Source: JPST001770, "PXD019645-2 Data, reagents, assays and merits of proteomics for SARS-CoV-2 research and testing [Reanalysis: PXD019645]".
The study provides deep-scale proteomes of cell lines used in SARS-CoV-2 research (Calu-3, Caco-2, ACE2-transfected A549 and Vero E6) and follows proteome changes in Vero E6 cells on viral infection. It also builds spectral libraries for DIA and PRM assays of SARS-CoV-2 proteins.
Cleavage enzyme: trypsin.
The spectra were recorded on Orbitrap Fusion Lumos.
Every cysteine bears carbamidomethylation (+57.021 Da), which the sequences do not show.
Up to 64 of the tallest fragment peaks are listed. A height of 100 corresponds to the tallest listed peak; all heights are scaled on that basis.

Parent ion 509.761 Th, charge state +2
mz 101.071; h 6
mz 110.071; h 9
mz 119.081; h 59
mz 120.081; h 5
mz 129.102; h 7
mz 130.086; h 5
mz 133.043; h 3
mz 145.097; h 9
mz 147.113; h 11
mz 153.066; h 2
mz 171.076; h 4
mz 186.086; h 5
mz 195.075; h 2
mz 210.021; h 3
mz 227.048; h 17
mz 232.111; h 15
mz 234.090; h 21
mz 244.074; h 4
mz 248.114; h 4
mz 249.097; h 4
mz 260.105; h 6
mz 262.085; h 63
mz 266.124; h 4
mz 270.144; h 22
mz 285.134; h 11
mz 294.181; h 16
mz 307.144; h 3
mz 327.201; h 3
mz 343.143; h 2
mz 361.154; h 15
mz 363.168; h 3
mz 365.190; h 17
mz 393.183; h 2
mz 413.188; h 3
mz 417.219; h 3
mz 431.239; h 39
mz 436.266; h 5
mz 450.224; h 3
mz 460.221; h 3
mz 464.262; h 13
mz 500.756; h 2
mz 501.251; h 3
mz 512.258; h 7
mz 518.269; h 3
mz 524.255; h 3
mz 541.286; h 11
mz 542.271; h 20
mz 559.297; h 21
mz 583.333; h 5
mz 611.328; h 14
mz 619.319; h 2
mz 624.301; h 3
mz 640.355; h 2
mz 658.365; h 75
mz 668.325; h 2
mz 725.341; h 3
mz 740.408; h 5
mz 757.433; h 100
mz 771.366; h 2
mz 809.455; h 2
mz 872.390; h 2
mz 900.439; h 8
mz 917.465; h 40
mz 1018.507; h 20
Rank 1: TCVVQHFK [99%]
Chemical formula: C45H71N13O12S; Calculated monoisotopic mass: 1017.5066 Da; Intensity explained: 75%; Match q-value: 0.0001; Observed mass: 1017.507 Da; Order not fixed by the main ion series: none
Labelled peaks:
ion	m/z
y6	757.43
y5	658.37
b2	262.09
y7	917.47
y3	431.24
y4	559.30
a2	234.09
y4-NH3	542.27
precursor	1018.51
int VQH	365.19
y2	294.18
int CV-CO	232.11
b3	361.15
int VVQH	464.26
y4-H2O	541.29
int HF	285.13
y1	147.11
Imm-H	110.07
y7-NH3	900.44
y1-H2O	129.10
int VQHF	512.26
int CV	260.11
Imm-Q	101.07
y1-NH3	130.09
Imm-F	120.08
y6-NH3	740.41
int QH	266.12
b2-H2O	244.07
b4	460.22
Imm-C(cam)	133.04
int VVQ	327.20
precursor-NH3++	501.25
b6	725.34
precursor-H2O++	500.76
b3-H2O	343.14